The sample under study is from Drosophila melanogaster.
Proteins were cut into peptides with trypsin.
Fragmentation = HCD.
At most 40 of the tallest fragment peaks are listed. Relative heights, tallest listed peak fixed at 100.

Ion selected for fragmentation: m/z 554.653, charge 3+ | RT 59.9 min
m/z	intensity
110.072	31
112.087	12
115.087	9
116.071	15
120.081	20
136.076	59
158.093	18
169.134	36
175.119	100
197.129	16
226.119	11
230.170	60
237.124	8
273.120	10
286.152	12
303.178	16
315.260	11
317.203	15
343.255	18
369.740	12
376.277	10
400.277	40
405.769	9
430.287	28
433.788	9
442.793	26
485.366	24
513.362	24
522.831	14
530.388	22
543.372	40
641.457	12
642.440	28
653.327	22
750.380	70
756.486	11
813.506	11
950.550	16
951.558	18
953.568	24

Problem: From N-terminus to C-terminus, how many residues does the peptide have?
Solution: Number of residues: 13.

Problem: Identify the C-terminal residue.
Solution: R, arginine.

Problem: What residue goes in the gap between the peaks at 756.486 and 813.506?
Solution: Difference 57.020, in line with glycine (G) (residue mass 57.021).

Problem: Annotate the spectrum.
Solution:
- y1 +R, 175.119
- y5, 653.327
- y6 +P, 750.380
- b4, 641.457
- b5 +D, 756.486
- b6 +G, 813.506
- y1-NH3, 158.093
- y2-NH3, 273.120
- b5-H2O++, 369.740
- R-NH3 immonium, 112.087
- Y immonium, 136.076
- tag ion, 230.170

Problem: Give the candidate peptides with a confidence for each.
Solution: {"LGIK(tmt)DGVPVTYDR": "near certain, 99%"}

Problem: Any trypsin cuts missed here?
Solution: 1 missed, following K4.